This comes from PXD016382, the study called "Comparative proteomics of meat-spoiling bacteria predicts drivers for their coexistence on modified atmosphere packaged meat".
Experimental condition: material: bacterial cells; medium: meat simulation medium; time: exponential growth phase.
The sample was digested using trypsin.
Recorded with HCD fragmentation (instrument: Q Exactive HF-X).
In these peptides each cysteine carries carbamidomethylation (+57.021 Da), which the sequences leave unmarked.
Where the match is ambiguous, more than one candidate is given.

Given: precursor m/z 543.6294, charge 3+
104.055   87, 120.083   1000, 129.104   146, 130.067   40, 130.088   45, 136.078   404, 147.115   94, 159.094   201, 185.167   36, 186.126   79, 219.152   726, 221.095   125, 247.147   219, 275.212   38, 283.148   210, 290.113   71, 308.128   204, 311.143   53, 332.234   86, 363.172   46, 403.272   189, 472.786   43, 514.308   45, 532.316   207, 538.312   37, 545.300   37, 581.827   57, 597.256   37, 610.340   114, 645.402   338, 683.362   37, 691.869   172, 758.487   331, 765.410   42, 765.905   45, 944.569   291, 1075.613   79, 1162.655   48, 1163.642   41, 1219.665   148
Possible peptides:
1. VFYGSMWLLEAGKK, 0.99
Mods: none; Chemical formula: C78H117N17O19S; Explained intensity: 94%; Backbone bonds with an ion: 13 of 13; Residues whose order the peaks leave open: none
Ions assigned:
104.055   87 = imm. M, 120.083   1000 = imm. F, 129.104   146 = y1-18, 130.067   40 = unassigned, 130.088   45 = y1-17, 136.078   404 = imm. Y, 147.115   94 = y1, 159.094   201 = imm. W, 185.167   36 = unassigned, 186.126   79 = int GK, 219.152   726 = a2, 221.095   125 = int YG, 247.147   219 = b2, 275.212   38 = y2, 283.148   210 = int FY-28, 290.113   71 = unassigned, 308.128   204 = int YGS, 311.143   53 = int FY, 332.234   86 = y3, 363.172   46 = unassigned, 403.272   189 = y4, 472.786   43 = y8(2+), 514.308   45 = y5-18, 532.316   207 = y5, 538.312   37 = y9(2+), 545.300   37 = unassigned, 581.827   57 = y10(2+), 597.256   37 = unassigned, 610.340   114 = y11(2+), 645.402   338 = y6, 683.362   37 = y12-17(2+), 691.869   172 = y12(2+), 758.487   331 = y7, 765.410   42 = y13(2+), 765.905   45 = unassigned, 944.569   291 = y8, 1075.613   79 = y9, 1162.655   48 = y10, 1163.642   41 = unassigned, 1219.665   148 = y11